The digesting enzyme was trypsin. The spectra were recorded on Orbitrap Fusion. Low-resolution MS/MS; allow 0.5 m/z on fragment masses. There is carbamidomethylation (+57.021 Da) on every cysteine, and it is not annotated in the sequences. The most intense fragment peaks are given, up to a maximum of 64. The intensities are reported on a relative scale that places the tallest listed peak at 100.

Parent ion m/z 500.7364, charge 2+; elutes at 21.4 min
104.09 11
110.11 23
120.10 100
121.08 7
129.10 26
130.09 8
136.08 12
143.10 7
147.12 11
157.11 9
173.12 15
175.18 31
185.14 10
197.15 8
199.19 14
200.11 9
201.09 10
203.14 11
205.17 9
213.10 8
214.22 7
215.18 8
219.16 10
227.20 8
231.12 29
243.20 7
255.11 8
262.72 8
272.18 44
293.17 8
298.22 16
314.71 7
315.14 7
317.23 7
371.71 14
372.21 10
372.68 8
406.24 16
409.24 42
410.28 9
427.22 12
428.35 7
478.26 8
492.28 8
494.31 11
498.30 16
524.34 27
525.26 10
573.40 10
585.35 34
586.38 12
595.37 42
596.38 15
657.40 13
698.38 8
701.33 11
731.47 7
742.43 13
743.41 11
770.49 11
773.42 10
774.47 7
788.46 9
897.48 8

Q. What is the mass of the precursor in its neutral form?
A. It is 999.458 Da, since (m/z − 1.00728) × 2 gives that value.

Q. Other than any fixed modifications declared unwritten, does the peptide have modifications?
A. Yep: cyclisation to pyroglutamate on the N-terminus.

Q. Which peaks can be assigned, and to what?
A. y1 +R (175.18), y2 +P (272.18), y3 +H (409.24), y4 +D (524.34), y4(2+) (262.72), y5 +A (595.37), y5(2+) (298.22), y6 +F (742.43), y6(2+) (371.71), b3 +(-17.03)-QFF (406.24), y1-H2O (157.11), a2 (231.12), a6 (701.33), H immonium (110.11), F immonium (120.10), y3 isotope (410.28), y4 isotope (525.26), y5 isotope (596.38)

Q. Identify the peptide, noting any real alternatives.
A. (-17.03)-QFFADHPR 0.99

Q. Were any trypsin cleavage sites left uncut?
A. Zero.